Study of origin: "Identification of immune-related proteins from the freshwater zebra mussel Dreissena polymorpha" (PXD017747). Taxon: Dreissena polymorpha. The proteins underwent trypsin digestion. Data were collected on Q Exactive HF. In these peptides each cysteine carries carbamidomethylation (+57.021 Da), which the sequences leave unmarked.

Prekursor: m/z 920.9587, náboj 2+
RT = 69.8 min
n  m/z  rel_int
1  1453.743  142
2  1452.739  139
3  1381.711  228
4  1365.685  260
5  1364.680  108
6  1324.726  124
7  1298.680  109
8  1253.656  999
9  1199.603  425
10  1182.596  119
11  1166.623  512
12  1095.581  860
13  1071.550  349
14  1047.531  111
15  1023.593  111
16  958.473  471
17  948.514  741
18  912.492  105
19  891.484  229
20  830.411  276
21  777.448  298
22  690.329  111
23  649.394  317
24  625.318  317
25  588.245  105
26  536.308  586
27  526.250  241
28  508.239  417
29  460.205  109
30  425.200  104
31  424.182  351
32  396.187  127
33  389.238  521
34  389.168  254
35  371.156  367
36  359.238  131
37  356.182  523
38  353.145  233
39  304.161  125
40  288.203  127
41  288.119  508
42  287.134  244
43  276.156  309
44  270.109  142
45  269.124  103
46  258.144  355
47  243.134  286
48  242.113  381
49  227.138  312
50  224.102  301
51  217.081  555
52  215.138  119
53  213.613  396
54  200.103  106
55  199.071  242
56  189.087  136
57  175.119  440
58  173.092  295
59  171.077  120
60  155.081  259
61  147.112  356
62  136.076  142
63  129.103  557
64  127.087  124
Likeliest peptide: ATSEAQSAFGNGALFLEK
Reliability: 99%
PTMs: none
Elemental formula: C81H125N21O28
Theoretical neutral mass: 1839.9003 Da
Precursor mass error: +1.4 ppm
Intensity explained: 62%
Annotation: 129.103 y1-H2O; 147.112 y1; 155.081 b2-H2O; 171.077 internal TS-H2O; 173.092 b2; 189.087 internal TS; 199.071 internal SE-H2O; 200.103 internal AQ; 215.138 internal LE-CO; 217.081 internal SE; 242.113 b3-H2O; 243.134 internal LE; 258.144 y2-H2O; 269.124 internal AQS-H2O; 270.109 internal SEA-H2O; 276.156 y2; 287.134 internal AQS; 288.119 internal SEA; 371.156 b4-H2O; 389.168 b4; 389.238 y3; 460.205 b5; 536.308 y4; 649.394 y5; 777.448 y7; 891.484 y8; 948.514 y9; 1095.581 y10; 1166.623 y11; 1253.656 y12; 1364.680 y13-NH3; 1381.711 y13; 1452.739 y14; 1453.743 y14 13C